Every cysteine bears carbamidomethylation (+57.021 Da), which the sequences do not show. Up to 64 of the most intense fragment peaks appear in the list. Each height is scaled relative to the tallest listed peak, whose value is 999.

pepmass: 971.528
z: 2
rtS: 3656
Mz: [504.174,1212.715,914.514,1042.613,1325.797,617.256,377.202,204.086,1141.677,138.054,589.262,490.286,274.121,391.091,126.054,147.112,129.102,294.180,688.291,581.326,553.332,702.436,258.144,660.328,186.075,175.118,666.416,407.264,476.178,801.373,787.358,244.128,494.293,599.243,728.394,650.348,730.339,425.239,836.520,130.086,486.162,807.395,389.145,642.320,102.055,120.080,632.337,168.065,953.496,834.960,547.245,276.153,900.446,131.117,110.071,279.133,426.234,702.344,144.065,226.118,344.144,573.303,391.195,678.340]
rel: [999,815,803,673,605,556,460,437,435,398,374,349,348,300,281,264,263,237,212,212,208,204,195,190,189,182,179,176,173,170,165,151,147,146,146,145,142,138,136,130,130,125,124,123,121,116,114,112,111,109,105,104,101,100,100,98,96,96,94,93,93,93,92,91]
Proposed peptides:
1) LCDDIIAVKPDLVITEK 0.99
Modifications: only the fixed ones | Chemical formula: C86H148N20O28S | Bonds covered: 13 of 16 | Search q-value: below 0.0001 | Source protein: T-complex protein 1 subunit gamma (LOC116306122, A0A6P8IY04) | Position in protein: 275-291 | Precursor neutral mass: 1941.041 Da
Peak annotations: 102.055 imm. E, 129.102 y1-18, 130.086 y1-17, 147.112 y1, 258.144 y2-18, 274.121 b2, 276.153 y2, 344.144 internal DDI, 377.202 y3, 389.145 b3, 391.091 internal CDD, 425.239 internal PDLV, 476.178 a4, 486.162 b4-18, 490.286 y4, 504.174 b4, 589.262 a5, 599.243 b5-18, 617.256 b5, 702.344 a6, 702.436 y6, 730.339 b6, 801.373 b7, 900.446 b8, 914.514 y8, 1042.613 y9, 1141.677 y10, 1212.715 y11, 1325.797 y12

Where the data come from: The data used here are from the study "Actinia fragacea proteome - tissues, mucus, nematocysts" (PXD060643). Sample from Actinia fragacea. The protein sample was treated with trypsin for digestion. The mass spectrometer was Q Exactive HF.